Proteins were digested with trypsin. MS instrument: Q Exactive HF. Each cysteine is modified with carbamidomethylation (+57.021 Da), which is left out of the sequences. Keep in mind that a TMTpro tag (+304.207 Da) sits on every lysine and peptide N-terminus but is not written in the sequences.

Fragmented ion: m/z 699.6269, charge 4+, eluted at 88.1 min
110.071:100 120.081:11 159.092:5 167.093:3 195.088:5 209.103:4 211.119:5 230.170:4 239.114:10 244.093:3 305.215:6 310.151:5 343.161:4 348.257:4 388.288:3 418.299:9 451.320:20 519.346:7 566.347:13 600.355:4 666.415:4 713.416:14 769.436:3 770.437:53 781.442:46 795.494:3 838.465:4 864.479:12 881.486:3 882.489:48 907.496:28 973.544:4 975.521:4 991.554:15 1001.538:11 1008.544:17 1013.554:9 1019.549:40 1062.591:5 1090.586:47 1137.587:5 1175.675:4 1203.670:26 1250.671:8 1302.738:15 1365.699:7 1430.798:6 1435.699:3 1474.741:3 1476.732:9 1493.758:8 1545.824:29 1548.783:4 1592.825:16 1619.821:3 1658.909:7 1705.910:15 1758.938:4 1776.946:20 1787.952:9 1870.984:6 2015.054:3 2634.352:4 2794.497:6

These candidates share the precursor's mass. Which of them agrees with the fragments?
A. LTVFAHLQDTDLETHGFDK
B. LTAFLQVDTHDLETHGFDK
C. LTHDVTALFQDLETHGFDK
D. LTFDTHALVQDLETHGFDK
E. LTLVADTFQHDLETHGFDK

D fits best.

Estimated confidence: firm
Peak labels:
451.320,y1
566.347,y2
713.416,y3
770.437,y4
907.496,y5
1008.544,y6
1137.587,y7
1250.671,y8
1365.699,y9
1493.758,y10
1592.825,y11
1705.910,y12
1776.946,y13
2015.054,y15
418.299,b1
519.346,b2
666.415,b3
781.442,b4
882.489,b5
1019.549,b6
1090.586,b7
1203.670,b8
1302.738,b9
1430.798,b10
1545.824,b11
1658.909,b12
1787.952,b13
1476.732,y10-NH3
1758.938,y13-H2O
864.479,b5-H2O
1001.538,b6-H2O
1870.984,b14-H2O
991.554,a6
1062.591,a7
1175.675,a8
167.093,int(HG-CO)
195.088,int(HG)
209.103,int(HA)
211.119,int(TH-CO)
239.114,int(TH)
244.093,int(QD)
310.151,int(THA)
343.161,int(VQD)
110.071,Imm-H
120.081,Imm-F
305.215,tag ion